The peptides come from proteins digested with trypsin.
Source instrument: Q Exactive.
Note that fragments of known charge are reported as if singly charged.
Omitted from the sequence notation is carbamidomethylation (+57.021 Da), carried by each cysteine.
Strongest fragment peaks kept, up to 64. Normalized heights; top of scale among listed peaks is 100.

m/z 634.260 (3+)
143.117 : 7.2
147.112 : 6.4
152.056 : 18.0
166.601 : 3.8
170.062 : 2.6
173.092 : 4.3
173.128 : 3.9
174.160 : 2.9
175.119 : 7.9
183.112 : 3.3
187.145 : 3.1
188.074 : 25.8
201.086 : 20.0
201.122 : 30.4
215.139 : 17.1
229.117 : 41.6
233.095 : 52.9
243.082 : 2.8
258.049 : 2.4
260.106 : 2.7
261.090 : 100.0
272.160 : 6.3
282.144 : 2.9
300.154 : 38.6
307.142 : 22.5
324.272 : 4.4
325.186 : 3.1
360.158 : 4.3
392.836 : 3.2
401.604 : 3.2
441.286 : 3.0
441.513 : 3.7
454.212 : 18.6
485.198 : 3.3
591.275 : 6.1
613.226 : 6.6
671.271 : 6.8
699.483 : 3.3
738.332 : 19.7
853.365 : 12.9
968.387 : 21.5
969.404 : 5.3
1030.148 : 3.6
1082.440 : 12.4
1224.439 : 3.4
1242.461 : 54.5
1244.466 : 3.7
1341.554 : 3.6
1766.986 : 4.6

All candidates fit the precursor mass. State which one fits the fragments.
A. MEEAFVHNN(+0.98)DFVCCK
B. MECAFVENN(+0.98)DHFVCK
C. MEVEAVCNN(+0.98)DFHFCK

C - MEVEAVCNN(+0.98)DFHFCK. Tally of matched b and y ions: 3 for A, 3 for B and 13 for C.

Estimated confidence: fairly confident
Could also be: MEVEAVCN(+0.98)NDFHFCK (doubtful)
Peak identities (first sequence): {"147.112": "y1", "173.092": "int EA-CO", "201.086": "int EA", "201.122": "int EV-CO", "229.117": "int EV", "233.095": "a2", "243.082": "b2-H2O", "260.106": "int VC", "261.090": "b2", "282.144": "int VEA-H2O", "300.154": "int VEA", "307.142": "y2", "360.158": "b3", "454.212": "y3", "591.275": "y4", "613.226": "y9-NH3++", "671.271": "y10++", "738.332": "y5", "853.365": "y6", "968.387": "y7", "1082.440": "y8", "1224.439": "y9-H2O", "1242.461": "y9", "1341.554": "y10"}